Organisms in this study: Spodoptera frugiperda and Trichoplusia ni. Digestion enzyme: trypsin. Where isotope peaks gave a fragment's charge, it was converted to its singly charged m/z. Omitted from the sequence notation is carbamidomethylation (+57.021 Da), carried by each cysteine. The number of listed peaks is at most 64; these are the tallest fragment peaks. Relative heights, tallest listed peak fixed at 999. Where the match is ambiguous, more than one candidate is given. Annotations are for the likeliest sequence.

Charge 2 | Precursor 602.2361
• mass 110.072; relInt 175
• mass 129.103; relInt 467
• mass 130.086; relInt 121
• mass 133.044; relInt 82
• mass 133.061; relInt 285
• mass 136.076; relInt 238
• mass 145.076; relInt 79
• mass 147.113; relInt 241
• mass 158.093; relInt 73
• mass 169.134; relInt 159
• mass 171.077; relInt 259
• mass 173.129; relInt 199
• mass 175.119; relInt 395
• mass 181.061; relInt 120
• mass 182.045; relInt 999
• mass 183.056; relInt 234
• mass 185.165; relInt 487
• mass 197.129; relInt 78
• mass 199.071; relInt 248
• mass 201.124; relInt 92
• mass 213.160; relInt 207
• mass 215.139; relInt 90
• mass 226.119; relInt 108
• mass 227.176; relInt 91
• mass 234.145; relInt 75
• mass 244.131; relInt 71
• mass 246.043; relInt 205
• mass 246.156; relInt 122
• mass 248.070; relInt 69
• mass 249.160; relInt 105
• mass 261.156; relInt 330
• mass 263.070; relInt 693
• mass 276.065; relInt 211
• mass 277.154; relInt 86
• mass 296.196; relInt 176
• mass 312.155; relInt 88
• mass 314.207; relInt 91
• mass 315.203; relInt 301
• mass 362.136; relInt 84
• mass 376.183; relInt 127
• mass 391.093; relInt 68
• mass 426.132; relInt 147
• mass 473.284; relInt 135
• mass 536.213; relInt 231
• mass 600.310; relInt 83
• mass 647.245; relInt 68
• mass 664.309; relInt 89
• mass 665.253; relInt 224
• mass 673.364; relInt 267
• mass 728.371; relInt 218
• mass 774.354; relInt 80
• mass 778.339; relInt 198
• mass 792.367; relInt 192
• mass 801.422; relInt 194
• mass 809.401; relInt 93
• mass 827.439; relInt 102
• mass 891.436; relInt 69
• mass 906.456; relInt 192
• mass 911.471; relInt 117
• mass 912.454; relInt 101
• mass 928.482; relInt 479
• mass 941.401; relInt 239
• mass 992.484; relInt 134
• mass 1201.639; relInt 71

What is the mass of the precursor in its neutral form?
1202.458 Da, the result of (m/z minus 1.00728) times 2.

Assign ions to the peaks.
{"y1 +K": 147.11, "y2 +N": 261.16, "y3 +D": 376.18, "y4 +C": 536.21, "y5 +E": 665.25, "y6 +L": 778.34, "y7 +Y": 941.40, "b2 +DM[Oxidation]": 263.07, "b3 +Y": 426.13, "y1-H2O": 129.10, "y1-NH3": 130.09, "y2-NH3": 244.13, "y5-H2O": 647.25, "b2-CH4SO": 199.07, "b3-CH4SO": 362.14, "imm(C(cam))": 133.04, "imm(Y)": 136.08}

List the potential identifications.
1. DM[Oxidation]YLECDNK (0.99)

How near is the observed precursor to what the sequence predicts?
Calculation gives m/z 602.2365, hence an error of -0.6 ppm.

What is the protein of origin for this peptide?
SFRICE_005766 (SFRICE_005766, A0A2H1W582, Spodoptera frugiperda), residues 673 to 681 (not unique: other genes encoding it, 1).

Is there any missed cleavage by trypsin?
No site was missed.

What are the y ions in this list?
y1, y2, y3, y4, y5, y6 and y7.